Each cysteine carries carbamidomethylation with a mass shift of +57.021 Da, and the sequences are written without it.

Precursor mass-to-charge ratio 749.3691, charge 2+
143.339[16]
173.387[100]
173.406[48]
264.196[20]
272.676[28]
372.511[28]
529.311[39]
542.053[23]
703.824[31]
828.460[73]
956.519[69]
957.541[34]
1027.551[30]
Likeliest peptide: DSGPNAQAEVGPVTR
How sure: 0.90
Modified residues: none | Elemental formula: C61H100N20O24 | Calculated mass: 1496.7219 Da | Share of listed intensity explained: 39% | Protein: Leucine-binding protein domain-containing protein (FEAC_21700, A0A0D8FSZ8) | Neutral mass: 1496.724 Da | Peptide ends: one end was not made by the enzyme | Stretches of unproven order: D1-N5, A8-V10, G11-R15
Marked peaks: y8 828.460, y9 956.519, y5 529.311, y10 1027.551

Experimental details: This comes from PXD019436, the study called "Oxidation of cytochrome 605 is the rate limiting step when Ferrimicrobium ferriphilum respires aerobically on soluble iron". The sample was prepared from Ferrimicrobium acidiphilum DSM 19497. Sample details: run type: fraction series; strain: DSM 19497; material: cells; fraction: basic reverse phase fraction 02. Enzyme used for proteolysis: trypsin. MS/MS on Orbitrap Fusion, fragmentation by HCD.